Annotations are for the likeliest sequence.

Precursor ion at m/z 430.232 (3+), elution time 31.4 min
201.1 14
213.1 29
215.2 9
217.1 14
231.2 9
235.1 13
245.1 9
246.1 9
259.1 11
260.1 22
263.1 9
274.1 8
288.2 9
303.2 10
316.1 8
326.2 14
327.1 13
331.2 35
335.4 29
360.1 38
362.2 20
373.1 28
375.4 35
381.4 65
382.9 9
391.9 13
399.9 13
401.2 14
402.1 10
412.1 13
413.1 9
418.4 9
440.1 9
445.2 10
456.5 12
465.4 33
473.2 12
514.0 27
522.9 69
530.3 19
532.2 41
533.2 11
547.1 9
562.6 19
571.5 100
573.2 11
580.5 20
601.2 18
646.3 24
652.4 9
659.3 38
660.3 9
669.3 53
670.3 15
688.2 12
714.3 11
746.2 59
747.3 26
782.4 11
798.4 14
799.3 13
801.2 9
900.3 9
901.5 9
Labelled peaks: 303.2 = y2, 532.2 = y4, 669.3 = y5, 335.4 = y5^2+, 782.4 = y6, 391.9 = y6^2+, 465.4 = y7^2+, 522.9 = y8^2+, 571.5 = y9^2+, 381.4 = y9^3+, 245.1 = b2, 360.1 = b3, 217.1 = a2, 533.2 = y4 13C, 670.3 = y5 13C
Ranking: {"FPDFIHTQKR": "firm, 99%"}
Modified residues: none
Monoisotopic mass: 1287.6724 Da
Matched intensity: 40%
Cleavages seen: 7 of 9
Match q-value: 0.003
Source protein: Vegetative catalase (katA, P26901)
Position in protein: 140-149
Organism: Bacillus subtilis
Order not fixed by the main ion series: T7-Q8, K9-R10

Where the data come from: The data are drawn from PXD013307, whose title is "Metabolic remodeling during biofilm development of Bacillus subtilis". Organism: Bacillus subtilis subsp. subtilis NCIB 3610 = ATCC 6051 = DSM 10. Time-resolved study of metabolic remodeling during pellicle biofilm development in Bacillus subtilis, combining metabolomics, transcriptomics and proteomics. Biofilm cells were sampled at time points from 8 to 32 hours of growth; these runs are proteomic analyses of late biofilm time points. Recorded for this sample: strain: NCIB 3610; material: pellicle biofilm cells; time: 28 h. The protease used was trypsin. Fragmentation method: HCD. Fragment tolerance: 0.5 m/z.